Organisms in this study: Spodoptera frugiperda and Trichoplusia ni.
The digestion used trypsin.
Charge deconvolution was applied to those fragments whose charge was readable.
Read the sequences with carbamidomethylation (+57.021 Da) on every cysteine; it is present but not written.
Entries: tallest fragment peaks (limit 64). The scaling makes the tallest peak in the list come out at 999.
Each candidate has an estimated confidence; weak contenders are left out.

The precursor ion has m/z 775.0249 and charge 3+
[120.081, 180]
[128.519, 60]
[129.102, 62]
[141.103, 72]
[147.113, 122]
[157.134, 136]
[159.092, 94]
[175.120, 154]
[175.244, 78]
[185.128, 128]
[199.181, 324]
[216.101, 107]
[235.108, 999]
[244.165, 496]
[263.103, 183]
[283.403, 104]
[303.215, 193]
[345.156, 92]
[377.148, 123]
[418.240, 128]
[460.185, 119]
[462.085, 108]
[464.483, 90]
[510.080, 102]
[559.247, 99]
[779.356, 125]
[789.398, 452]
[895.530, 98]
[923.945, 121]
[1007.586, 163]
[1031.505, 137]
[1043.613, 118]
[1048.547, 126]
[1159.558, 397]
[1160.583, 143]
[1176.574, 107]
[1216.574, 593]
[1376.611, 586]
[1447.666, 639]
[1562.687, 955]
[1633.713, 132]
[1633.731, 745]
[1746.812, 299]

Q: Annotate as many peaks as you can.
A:
y1	147.11
y2	303.22
y3	418.24
y6	789.40
y9	1159.56
y10	1216.57
y11	1376.61
y12	1447.67
y13	1562.69
y14	1633.71
y15	1746.81
b2	263.10
b4	377.15
y1-H2O	129.10
b5-H2O	460.19
b6-H2O	559.25
a2	235.11
internal-LA-CO	157.13
internal-LA	185.13
F immonium	120.08
W immonium	159.09

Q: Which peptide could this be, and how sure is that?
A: DFGGTVLAN(+0.98)ACGPCIGQWDRK (probable, 95%)